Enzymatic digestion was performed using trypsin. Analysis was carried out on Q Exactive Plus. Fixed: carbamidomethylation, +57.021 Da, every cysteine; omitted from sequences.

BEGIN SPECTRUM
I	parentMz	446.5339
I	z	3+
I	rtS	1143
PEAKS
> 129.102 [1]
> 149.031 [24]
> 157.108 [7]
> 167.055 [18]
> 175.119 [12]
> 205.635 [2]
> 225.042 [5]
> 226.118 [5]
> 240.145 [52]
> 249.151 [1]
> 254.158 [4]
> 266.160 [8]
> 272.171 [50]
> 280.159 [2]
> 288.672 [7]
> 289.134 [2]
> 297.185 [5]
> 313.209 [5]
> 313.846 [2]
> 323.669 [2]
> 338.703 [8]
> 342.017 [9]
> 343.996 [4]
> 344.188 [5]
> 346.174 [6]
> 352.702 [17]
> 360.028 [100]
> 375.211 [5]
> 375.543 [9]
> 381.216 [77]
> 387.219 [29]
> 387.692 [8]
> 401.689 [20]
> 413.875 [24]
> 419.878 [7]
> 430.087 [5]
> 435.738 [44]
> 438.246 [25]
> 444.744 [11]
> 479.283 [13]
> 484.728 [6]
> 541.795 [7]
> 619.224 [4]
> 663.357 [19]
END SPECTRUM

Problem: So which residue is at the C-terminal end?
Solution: It is arginine (R).

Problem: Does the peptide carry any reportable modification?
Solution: Yes, it has phosphorylation on S4 and phosphorylation on S8.

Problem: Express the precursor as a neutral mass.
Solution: The expression (m/z − 1.00728) × 3 evaluates to 1336.580 Da.

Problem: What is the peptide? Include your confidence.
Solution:
1) RRPS[Phospho]PQPS[Phospho]PR: confident

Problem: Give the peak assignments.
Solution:
157.108  b2^2+
175.119  y1
205.635  b3^2+
240.145  b4-98^2+
272.171  y2
288.672  b5-98^2+
289.134  b4^2+
313.209  b2
352.702  b6-98^2+
401.689  b6^2+
413.875  p-98^3+
438.246  y4-98
479.283  b4-98
484.728  b8-98^2+
663.357  y6-98

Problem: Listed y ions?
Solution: y1 and y2.

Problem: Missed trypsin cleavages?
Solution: After R1; 1 in total.

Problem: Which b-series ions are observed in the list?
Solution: b2, b3, b4 and b6.

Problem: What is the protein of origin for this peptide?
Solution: Serine/arginine repetitive matrix protein 2 (SRRM2, Q9UQ35), residues 2699 to 2708.